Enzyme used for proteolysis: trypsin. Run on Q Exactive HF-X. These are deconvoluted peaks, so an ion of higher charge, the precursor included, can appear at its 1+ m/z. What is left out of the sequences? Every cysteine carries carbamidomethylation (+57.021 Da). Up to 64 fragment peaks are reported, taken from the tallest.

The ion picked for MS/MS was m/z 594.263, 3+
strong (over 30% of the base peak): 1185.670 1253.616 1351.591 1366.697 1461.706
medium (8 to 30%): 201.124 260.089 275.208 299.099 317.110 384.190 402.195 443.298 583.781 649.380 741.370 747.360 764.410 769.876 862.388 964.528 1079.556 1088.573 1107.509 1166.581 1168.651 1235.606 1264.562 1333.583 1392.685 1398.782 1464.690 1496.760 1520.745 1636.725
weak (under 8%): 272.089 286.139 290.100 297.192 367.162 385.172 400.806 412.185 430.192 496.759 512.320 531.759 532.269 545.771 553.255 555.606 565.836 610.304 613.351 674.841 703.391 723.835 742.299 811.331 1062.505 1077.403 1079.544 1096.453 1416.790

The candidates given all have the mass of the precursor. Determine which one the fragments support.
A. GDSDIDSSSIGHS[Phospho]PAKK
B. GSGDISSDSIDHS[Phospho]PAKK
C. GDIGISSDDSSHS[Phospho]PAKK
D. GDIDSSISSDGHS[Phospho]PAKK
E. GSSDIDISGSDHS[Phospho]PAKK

B = GSGDISSDSIDHS[Phospho]PAKK. b and y ions matched in the spectrum: 6 for A, 13 for B, 6 for C, 6 for D and 6 for E.

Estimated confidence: almost certain, 99%
Identified fragments:
275.208	y_2
443.298	y_4
610.304	y_5
747.360	y_6
862.388	y_7
1062.505	y_9
531.759	y_9(2+)
1264.562	y_11
1351.591	y_12
1464.690	y_13
1636.725	y_15
317.110	b_4
430.192	b_5
512.320	y_5-H3PO4
649.380	y_6-H3PO4
764.410	y_7-H3PO4
964.528	y_9-H3PO4
1079.544	y_10-H3PO4
1166.581	y_11-H3PO4
1253.616	y_12-H3PO4
1333.583	y_12-H2O
1366.697	y_13-H3PO4
723.835	y_13-H2O(2+)
741.370	y_14-H3PO4(2+)
769.876	y_15-H3PO4(2+)
299.099	b_4-H2O
412.185	b_5-H2O
201.124	internal IS
260.089	internal SGD
272.089	internal SSD-H2O
286.139	internal GDI
290.100	internal SSD
297.192	internal PAK